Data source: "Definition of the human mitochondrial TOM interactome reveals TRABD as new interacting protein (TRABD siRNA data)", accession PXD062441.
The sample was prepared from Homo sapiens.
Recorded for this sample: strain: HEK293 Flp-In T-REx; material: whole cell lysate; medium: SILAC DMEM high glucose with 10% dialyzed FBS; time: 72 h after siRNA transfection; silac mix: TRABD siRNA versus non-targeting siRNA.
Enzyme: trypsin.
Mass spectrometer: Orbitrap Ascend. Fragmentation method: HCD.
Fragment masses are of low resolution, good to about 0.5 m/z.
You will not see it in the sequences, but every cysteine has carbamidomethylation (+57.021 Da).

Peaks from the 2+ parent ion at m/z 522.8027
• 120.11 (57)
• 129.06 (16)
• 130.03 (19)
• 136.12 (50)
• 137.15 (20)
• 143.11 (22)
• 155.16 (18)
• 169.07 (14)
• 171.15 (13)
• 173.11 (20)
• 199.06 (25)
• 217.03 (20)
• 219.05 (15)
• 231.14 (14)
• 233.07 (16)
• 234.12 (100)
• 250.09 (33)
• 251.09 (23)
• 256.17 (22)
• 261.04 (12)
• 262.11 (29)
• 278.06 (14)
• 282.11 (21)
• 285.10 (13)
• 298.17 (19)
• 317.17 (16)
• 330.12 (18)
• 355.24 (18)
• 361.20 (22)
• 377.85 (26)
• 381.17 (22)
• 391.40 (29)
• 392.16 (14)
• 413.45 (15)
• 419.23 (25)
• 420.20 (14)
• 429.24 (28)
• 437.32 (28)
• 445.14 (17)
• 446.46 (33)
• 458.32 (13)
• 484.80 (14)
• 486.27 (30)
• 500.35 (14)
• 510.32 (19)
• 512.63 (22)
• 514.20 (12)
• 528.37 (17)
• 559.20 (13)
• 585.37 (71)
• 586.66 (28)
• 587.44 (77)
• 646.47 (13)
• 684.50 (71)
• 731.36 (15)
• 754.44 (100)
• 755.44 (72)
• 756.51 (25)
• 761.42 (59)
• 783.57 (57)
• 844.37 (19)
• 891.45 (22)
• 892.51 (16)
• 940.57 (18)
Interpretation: NFVVVMVTK[Label:13C(6)15N(2)] - 0.99
Modified residues: a heavy SILAC label on K9
Elemental formula: C42[13C]6H81N9[15N]2O12S
Monoisotopic mass: 1043.5929 Da
Bond coverage: 7 of 8
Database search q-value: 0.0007
Measured neutral mass: 1043.591 Da
Residues whose order the peaks leave open: N1-F2
Assignments: 120.11 is imm(F), 155.16 is y1, 234.12 is a2, 256.17 is y2, 262.11 is b2, 355.24 is y3, 361.20 is b3, 486.27 is y4, 585.37 is y5, 684.50 is y6, 783.57 is y7